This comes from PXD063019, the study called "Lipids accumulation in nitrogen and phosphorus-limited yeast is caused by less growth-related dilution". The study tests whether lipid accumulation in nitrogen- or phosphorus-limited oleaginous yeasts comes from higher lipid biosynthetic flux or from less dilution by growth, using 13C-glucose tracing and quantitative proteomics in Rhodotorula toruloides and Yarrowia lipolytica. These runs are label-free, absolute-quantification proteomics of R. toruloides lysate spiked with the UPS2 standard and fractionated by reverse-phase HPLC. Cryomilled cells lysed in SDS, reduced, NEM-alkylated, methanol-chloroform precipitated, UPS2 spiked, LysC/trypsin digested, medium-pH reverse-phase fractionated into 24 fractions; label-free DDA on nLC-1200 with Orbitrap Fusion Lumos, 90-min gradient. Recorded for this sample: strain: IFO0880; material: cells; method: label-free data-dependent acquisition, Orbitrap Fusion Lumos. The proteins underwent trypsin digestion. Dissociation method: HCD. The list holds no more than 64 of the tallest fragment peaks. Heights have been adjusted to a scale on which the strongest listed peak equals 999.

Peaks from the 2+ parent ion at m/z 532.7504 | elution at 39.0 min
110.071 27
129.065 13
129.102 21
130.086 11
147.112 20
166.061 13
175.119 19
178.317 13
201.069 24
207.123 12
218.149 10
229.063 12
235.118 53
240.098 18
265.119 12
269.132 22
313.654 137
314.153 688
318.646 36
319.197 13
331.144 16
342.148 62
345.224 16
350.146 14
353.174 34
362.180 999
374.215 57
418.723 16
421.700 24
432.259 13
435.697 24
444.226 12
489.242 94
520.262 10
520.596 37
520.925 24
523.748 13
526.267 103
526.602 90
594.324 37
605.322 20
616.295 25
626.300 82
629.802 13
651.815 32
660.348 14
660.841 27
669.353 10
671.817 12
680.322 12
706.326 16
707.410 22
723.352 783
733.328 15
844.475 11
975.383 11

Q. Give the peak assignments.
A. 110.071 (H immonium); 175.119 (y1+); 201.069 (a1+); 207.123 (internal PH-CO); 235.118 (internal PH); 313.654 (y5++); 314.153 (a2+); 342.148 (b2+); 350.146 (internal PHD); 353.174 (y6-H2O++); 362.180 (y6++); 374.215 (y3+); 418.723 (y7++); 489.242 (y4+); 523.748 (precursor-H2O++); 626.300 (y5+); 706.326 (y6-NH3+); 723.352 (y6+)

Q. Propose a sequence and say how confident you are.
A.
#1 C[Nethylmaleimide]IPHDQAR	secure

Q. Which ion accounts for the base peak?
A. Ion: y6++. m/z: 362.180. Corresponds to the last 6 residues (PHDQAR), charge 2+.

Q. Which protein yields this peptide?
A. proline--tRNA ligase (RHTO0S_13e01662g, A0A061BIG2, Rhodotorula toruloides), residues 678 to 685 (not unique: other genes encoding it, 1).